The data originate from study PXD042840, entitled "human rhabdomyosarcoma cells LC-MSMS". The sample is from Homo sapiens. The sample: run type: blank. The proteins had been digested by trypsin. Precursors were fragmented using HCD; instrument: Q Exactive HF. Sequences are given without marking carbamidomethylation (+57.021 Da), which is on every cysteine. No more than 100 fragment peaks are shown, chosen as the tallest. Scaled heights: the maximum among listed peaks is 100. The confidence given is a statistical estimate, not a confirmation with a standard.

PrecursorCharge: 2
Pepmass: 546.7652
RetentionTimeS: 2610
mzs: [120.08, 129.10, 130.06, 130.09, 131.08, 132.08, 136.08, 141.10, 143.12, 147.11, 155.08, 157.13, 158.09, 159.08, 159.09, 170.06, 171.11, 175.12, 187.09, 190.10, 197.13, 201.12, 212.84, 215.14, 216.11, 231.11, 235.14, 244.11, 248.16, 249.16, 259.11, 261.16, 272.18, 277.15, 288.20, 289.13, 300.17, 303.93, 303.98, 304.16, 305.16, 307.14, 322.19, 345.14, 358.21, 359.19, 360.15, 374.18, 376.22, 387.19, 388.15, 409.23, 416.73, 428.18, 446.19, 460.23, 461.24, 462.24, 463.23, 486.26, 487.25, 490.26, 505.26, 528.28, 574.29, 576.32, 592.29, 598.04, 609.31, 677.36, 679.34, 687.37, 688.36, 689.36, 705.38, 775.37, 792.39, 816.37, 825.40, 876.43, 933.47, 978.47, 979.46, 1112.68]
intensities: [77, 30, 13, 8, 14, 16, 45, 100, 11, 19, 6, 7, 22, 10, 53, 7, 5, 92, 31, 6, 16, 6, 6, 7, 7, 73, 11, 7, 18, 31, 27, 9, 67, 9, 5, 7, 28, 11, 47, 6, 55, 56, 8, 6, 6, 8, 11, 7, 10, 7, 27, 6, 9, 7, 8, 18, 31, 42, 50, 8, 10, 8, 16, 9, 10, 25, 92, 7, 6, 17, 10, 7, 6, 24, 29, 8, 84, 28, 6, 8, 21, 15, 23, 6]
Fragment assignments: imm. F = 120.08 | y1-H2O = 129.10 | y1-NH3 = 130.09 | y1 = 147.11 | a2 = 231.11 | y2 = 248.16 | b2 = 259.11 | SEQ internal = 345.14 | y3-H2O = 358.21 | y3-NH3 = 359.19 | a3 = 360.15 | y3 = 376.22 | b3 = 388.15 | y4-H2O = 487.25 | y4 = 505.26 | y5 = 592.29 | y6-H2O = 687.37 | y6-NH3 = 688.36 | y6 = 705.38
Plausible peptides:
  (pyro)-QFELSEQTK (99%)
Mods: cyclisation to pyroglutamate on the N-terminus | Elemental formula: C48H73N11O18 | Monoisotopic mass: 1091.5135 Da | Explained intensity: 26% | Protein: Deoxyribonuclease TATDN1 (TATDN1, Q6P1N9) | Protein's organism: Homo sapiens | Measured neutral mass: 1091.516 Da | Order not shown by the fragments: Q1-F2